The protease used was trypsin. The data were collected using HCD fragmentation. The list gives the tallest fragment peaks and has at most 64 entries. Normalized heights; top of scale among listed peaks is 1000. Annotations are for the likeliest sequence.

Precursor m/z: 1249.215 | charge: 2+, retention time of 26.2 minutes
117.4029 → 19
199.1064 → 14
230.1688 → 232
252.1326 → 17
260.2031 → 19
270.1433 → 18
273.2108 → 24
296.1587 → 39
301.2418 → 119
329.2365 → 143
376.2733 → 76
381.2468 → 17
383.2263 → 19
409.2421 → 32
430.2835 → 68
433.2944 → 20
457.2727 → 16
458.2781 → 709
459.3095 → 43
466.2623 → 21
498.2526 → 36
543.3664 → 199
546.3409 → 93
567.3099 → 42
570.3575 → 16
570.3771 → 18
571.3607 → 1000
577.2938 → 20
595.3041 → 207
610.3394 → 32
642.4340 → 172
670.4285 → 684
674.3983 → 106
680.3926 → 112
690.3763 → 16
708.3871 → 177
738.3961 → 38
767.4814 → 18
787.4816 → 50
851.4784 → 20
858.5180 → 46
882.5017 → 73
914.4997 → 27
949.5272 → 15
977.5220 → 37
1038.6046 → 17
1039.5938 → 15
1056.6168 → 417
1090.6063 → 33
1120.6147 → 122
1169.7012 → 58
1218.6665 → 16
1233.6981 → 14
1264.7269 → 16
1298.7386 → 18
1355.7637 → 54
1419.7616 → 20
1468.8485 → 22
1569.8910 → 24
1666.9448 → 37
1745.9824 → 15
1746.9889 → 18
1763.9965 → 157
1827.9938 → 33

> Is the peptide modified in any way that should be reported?
Modified: yes (a TMT 6/10/11-plex tag on the N-terminus, oxidation on M18 and a TMT 6/10/11-plex tag on K19).

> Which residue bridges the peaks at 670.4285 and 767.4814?
It works out to 97.0529, which fits proline (P) (residue mass 97.0528).

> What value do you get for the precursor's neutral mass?
2496.415 Da = 2 × (m/z − 1.00728).

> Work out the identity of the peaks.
{"int(PT)": 199.11, "intact tag": 230.17, "int(PTA-H2O)": 252.13, "int(PTA)": 270.14, "int(PPT)": 296.16, "a_1+": 301.24, "b_1+": 329.24, "y_1+": 376.27, "int(IPTA)": 383.23, "int(PPTL)": 409.24, "a_2+": 430.28, "b_2+": 458.28, "y_2-CH4SO+": 459.31, "int(PPTLG)": 466.26, "int(PTLGE)": 498.25, "a_3+": 543.37, "y_3-CH4SO+": 546.34, "b_3+": 571.36, "int(PPTLGE)": 595.30, "y_3+": 610.34, "a_4+": 642.43, "b_4+": 670.43, "y_4-CH4SO+": 674.40, "y_4+": 738.40, "b_5+": 767.48, "y_5-CH4SO+": 787.48, "y_5+": 851.48, "y_6-CH4SO+": 858.52, "y_15-CH4SO++": 882.50, "y_15++": 914.50, "y_8-CH4SO+": 1056.62, "y_8+": 1120.61, "y_9-CH4SO+": 1169.70, "y_9+": 1233.70, "b_10+": 1264.73, "y_10-CH4SO+": 1298.74, "y_11-CH4SO+": 1355.76, "y_11+": 1419.76, "y_12-CH4SO+": 1468.85, "y_13-CH4SO+": 1569.89, "y_14-CH4SO+": 1666.94, "y_15-CH4SO+": 1764.00, "y_15+": 1827.99}

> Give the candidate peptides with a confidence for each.
- (tmt)-VELVPPTLGEIPTAIQSM(ox)K(tmt) (secure)

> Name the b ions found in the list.
b1, b2, b3, b4, b5 and b10.